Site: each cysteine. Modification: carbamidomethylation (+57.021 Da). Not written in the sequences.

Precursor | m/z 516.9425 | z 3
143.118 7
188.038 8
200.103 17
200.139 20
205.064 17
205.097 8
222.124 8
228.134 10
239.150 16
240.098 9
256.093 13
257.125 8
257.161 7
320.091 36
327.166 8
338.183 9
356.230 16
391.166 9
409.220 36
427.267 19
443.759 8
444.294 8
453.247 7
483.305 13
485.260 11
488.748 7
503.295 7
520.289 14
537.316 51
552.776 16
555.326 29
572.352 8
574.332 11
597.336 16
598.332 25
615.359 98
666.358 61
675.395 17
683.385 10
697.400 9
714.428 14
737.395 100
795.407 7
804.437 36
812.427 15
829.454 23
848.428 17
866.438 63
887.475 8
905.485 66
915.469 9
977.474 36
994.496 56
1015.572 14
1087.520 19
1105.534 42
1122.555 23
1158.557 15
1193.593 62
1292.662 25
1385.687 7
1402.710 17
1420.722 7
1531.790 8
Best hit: KQVAQQEAEKARY
Confidence: 0.99
Matched intensity: 58%; Cleavages seen: 11 of 12; Protein: Mitochondrial prohibitin complex protein 1 (phb-1, Q9BKU4); Residues: 189-201; Species: Caenorhabditis elegans; Measured neutral mass: 1547.806 Da; Specificity: one end was not made by the enzyme; Residues whose order the peaks leave open: R12-Y13
Peak assignments: 338.18: y_2, 409.22: y_3, 537.32: y_4, 666.36: y_5, 737.40: y_6, 866.44: y_7, 994.50: y_8, 1122.56: y_9, 1193.59: y_10, 1292.66: y_11, 1420.72: y_12, 257.16: b_2, 356.23: b_3, 427.27: b_4, 555.33: b_5, 683.39: b_6, 812.43: b_7, 520.29: y_4-NH3, 848.43: y_7-H2O, 977.47: y_8-NH3, 488.75: y_8-H2O++, 1105.53: y_9-NH3, 552.78: y_9-H2O++, 1402.71: y_12-H2O, 239.15: b_2-H2O, 795.41: b_7-NH3, 200.10: int. AQ, 200.14: int. KA, 228.13: int. QV, 257.13: int. QQ

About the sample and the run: In terms of species, the sample is from Caenorhabditis elegans. Sample conditions: strain: syp-4::ha(ie29); gfp::cosa-1(meIs8); genotype: HA-tagged SYP-4, GFP-tagged COSA-1; material: meiotic nuclei from germline; time: young adult (48 hours after L1); medium: peptone-enriched nematode growth medium with E. coli OP50; treatment: bait: anti-HA antibody (SYP-4::HA); extract: anti-HA immunoprecipitation, in-gel digestion. enzyme=chymotrypsin.